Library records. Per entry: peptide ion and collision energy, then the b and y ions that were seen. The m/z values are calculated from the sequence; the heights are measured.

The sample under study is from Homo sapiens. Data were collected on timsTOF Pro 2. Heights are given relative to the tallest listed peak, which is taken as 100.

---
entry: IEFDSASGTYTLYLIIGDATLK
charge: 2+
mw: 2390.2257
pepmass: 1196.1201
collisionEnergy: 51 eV
data:
  750.330: 100  # b7
  604.330: 75  # y6
  592.261: 74  # b5
  830.498: 62  # y8
  943.582: 59  # y9
  505.229: 57  # b4
  663.298: 47  # b6
  908.400: 45  # b9
  1172.511: 40  # b11
  717.414: 35  # y7
  1106.646: 18  # y10
  1320.777: 17  # y12

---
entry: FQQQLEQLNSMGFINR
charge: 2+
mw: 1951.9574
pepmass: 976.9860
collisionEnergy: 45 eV
data:
  402.246: 100  # y3
  606.336: 93  # y5
  549.314: 70  # y4
  645.336: 59  # b5
  824.408: 58  # y7
  532.251: 57  # b4
  276.134: 55  # b2
  1179.594: 52  # y10
  1551.726: 51  # b13
  938.451: 49  # y8
  1216.596: 42  # b10
  1129.564: 39  # b9
  1015.521: 38  # b8
  1549.779: 36  # y13
  902.437: 34  # b7
  737.376: 32  # y6
  1308.636: 31  # y11
  1051.535: 30  # y9
  774.378: 29  # b6
  404.193: 27  # b3

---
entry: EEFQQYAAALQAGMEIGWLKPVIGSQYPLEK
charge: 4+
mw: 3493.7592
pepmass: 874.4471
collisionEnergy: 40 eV
data:
  857.980: 100  # y15(2+)
  486.292: 85  # y4
  615.840: 80  # y11(2+)
  534.219: 78  # b4
  1073.074: 73  # y19(2+)
  736.430: 71  # y13(2+)
  1108.593: 71  # y20(2+)
  649.356: 69  # y5
  1181.580: 67  # b21(2+)
  1038.453: 66  # b9
  829.469: 62  # y14(2+)
  325.181: 61  # y5(2+)
  1044.564: 59  # y18(2+)
  1172.622: 58  # y21(2+)
  679.888: 56  # y12(2+)
  1151.537: 52  # b10
  825.341: 49  # b6
  777.414: 48  # y6
  967.416: 47  # b8
  1358.768: 47  # y12
  1230.673: 47  # y11
  662.278: 44  # b5
  914.522: 40  # y16(2+)
  864.446: 28  # y7
  921.468: 26  # y8
  979.043: 9  # y17(2+)
  896.378: 8  # b7
  1231.115: 7  # b22(2+)

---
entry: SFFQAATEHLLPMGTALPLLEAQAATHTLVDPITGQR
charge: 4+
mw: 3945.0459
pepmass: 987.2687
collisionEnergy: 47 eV
data:
  1066.079: 100  # y20(2+)
  510.235: 60  # b4
  671.383: 59  # y6
  1122.621: 55  # y21(2+)
  961.010: 55  # y18(2+)
  704.881: 54  # y13(2+)
  303.178: 51  # y2
  566.775: 50  # b10(2+)
  839.947: 50  # y16(2+)
  623.317: 43  # b11(2+)
  1237.174: 42  # y24(2+)
  904.469: 42  # y17(2+)
  1158.140: 42  # y22(2+)
  851.917: 36  # b16(2+)
  1017.553: 34  # y19(2+)
  765.874: 34  # b14(2+)
  786.410: 34  # y7
  510.233: 33  # b9(2+)
  671.843: 33  # b12(2+)
  1245.626: 33  # b11
  885.479: 32  # y8
  1208.663: 30  # y23(2+)
  360.199: 29  # y3
  1099.611: 27  # y10
  1305.175: 26  # b25(2+)
  382.176: 25  # b3
  1134.590: 25  # b21(2+)
  1351.221: 25  # y26(2+)
  1132.542: 18  # b10
  998.563: 16  # y9
  1408.754: 12  # y13
  1355.699: 10  # b26(2+)
  652.309: 5  # b6
  908.459: 4  # b17(2+)

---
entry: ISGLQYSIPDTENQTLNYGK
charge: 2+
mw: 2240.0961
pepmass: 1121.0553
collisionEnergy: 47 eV
data:
  695.372: 100  # y6
  749.383: 84  # b7
  1379.644: 76  # y12
  1066.516: 71  # y9
  662.351: 62  # b6
  862.467: 58  # b8
  204.134: 10  # y2

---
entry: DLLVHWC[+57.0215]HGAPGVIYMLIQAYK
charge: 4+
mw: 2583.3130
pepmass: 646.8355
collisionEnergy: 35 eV
data:
  672.319: 100  # b12(2+)
  1029.544: 89  # y8
  859.927: 78  # b15(2+)
  622.356: 68  # y5
  721.854: 64  # b13(2+)
  342.202: 61  # b3
  735.440: 58  # y6
  595.282: 51  # b10(2+)
  762.418: 51  # y14(2+)
  764.409: 49  # b6
  778.396: 47  # b14(2+)
  643.809: 46  # b11(2+)
  229.118: 42  # b2
  381.213: 42  # y3
  1061.499: 38  # b8
  866.480: 33  # y7
  310.176: 33  # y2
  509.272: 33  # y4
  1118.520: 31  # b9
  1189.557: 31  # b10
  441.271: 27  # b4
  925.447: 26  # b16(2+)
  578.330: 22  # b5
  1142.628: 22  # y9
  924.440: 15  # b7
  1343.631: 10  # b12
  1395.771: 5  # y12

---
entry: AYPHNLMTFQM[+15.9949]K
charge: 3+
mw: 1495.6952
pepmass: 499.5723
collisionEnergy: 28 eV
data:
  670.323: 100  # y5
  583.262: 59  # b5
  583.278: 53  # y9(2+)
  631.805: 48  # y10(2+)
  235.113: 45  # b4(2+)
  569.275: 38  # y4
  422.207: 36  # y3
  696.346: 35  # b6
  1028.490: 33  # y8
  801.363: 29  # y6
  827.387: 11  # b7
  914.447: 10  # y7

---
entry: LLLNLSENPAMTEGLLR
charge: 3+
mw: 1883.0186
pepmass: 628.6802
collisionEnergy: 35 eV
data:
  587.351: 100  # y5
  567.386: 89  # b5
  897.504: 80  # b8
  890.476: 77  # y8
  454.302: 73  # b4
  688.399: 66  # y6
  987.529: 60  # y9
  458.309: 52  # y4
  654.418: 44  # b6
  819.439: 39  # y7

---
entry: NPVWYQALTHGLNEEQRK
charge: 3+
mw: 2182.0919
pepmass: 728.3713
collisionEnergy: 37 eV
data:
  843.932: 100  # y14(2+)
  762.400: 69  # y13(2+)
  986.505: 34  # y16(2+)
  698.371: 33  # y12(2+)
  605.804: 30  # b10(2+)
  311.171: 29  # b3
  859.410: 29  # b7
  606.310: 28  # y10(2+)
  973.506: 25  # y8
  431.272: 22  # y3
  1110.565: 19  # y9
  803.401: 18  # y6
  689.358: 18  # y5
  936.971: 17  # y15(2+)
  1073.542: 16  # b9
  1267.622: 14  # b11